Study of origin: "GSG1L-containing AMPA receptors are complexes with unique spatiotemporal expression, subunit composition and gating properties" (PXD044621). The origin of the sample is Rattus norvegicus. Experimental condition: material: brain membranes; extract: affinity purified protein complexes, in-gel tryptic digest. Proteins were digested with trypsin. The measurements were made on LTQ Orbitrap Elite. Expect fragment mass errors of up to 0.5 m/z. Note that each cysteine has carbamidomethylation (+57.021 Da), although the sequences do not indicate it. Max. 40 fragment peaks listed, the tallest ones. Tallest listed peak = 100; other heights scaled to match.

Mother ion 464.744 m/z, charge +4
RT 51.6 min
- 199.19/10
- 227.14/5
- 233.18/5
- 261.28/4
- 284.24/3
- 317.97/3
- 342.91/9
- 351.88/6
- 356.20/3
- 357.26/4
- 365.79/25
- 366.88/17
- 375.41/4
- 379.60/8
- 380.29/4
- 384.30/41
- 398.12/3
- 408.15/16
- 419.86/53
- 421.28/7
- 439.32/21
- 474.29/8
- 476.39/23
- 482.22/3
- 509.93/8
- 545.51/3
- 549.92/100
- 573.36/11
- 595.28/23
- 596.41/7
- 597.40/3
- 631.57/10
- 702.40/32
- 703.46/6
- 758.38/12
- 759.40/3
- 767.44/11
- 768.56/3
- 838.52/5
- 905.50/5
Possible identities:
  IHACLYFIAPTGHS[Formyl]LK: 35%
  IHACLYFIAPT[Formyl]GHSLK: 5%
Measured neutral mass: 1854.947 Da
Assignments (top candidate):
| m/z | ion |
|---|---|
| 549.92 | y10++ |
| 419.86 | y8++ |
| 384.30 | y7++ |
| 595.28 | b5+ |
| 476.39 | y9++ |
| 758.38 | b6+ |
| 767.44 | y7+ |
| 631.57 | y11++ |
| 509.93 | b8++ |
| 596.41 | b5+ 13C |
| 905.50 | b7+ |
| 838.52 | y8+ |
| 233.18 | b2-H2O+ |
| 357.26 | y3-H2O+ |
| 759.40 | b6+ 13C |
| 482.22 | b4+ |
| 768.56 | y7+ 13C |
| 545.51 | b9++ |